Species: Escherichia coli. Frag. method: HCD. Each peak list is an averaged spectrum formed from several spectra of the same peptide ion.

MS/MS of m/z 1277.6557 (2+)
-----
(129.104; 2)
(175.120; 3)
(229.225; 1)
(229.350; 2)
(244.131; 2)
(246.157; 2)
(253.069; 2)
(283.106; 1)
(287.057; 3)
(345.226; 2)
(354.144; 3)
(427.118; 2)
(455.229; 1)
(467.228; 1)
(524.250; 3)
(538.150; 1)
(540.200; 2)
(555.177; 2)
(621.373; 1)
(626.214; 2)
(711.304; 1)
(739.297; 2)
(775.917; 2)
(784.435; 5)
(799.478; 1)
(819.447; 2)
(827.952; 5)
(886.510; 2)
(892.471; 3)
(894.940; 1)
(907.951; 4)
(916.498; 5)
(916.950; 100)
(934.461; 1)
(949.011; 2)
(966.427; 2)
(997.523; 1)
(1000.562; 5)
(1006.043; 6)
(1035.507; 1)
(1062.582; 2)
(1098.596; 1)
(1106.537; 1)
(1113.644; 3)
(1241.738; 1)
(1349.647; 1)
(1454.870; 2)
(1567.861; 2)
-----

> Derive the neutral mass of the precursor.
2553.297 Da, found by subtracting 1.00728 from the m/z and multiplying the difference by 2.

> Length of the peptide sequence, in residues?
23 residues long.

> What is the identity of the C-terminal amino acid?
The residue is arginine (R).

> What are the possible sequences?
AQC(+57.02)AINIESPNDKLNSNLNLVAR
Match confidence: 0.99
Other contenders: none found

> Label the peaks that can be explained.
y1 175.12
y2 246.16
y3 345.23
y7 799.48
y8 886.51
y9 1000.56
y10 1113.64
y11 1241.74
y11 2+ 621.37
y14 1567.86
y14 2+ 784.44
y15 2+ 827.95
y16 2+ 892.47
y17 2+ 949.01
y18 2+ 1006.04
y19 2+ 1062.58
y14-NH3 2+ 775.92
y15-NH3 2+ 819.45
y18-NH3 2+ 997.52
PNDK internal 455.23

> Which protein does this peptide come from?
Protein YhjJ (yhjJ, P37648), residues 334 to 356.

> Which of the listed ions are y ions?
y1, y2, y3, y7, y8, y9, y10, y11, y14, y15, y16, y17, y18 and y19.

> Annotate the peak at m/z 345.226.
The ion at m/z 345.226 is y3, corresponding to the last 3 residues (VAR), charge 1+.